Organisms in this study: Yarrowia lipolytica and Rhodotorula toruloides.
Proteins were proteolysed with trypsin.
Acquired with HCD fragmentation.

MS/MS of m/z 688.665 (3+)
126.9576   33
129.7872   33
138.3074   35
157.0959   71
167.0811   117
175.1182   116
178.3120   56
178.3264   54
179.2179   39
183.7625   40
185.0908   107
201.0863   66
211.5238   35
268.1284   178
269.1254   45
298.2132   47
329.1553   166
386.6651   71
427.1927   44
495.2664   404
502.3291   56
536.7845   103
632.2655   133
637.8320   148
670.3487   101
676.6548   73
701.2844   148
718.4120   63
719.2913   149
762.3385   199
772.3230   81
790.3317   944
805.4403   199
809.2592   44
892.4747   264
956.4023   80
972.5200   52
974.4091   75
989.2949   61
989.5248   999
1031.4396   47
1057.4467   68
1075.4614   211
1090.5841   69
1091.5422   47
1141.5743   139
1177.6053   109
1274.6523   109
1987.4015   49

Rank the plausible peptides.
RGDSTDSAPSTPSSSEITIR (99%)

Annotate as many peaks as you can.
175.1182: y1+; 502.3291: y4+; 718.4120: y6+; 805.4403: y7+; 892.4747: y8+; 989.5248: y9+; 495.2664: y9++; 1090.5841: y10+; 1177.6053: y11+; 1274.6523: y12+; 637.8320: y12++; 329.1553: b3+; 632.2655: b6+; 719.2913: b7+; 790.3317: b8+; 974.4091: b10+; 1075.4614: b11+; 536.7845: y10-H2O++; 701.2844: b7-H2O+; 772.3230: b8-H2O+; 386.6651: b8-H2O++; 956.4023: b10-H2O+; 1057.4467: b11-H2O+; 762.3385: a8+; 157.0959: internal PS-CO; 167.0811: internal PS-H2O; 185.0908: internal PS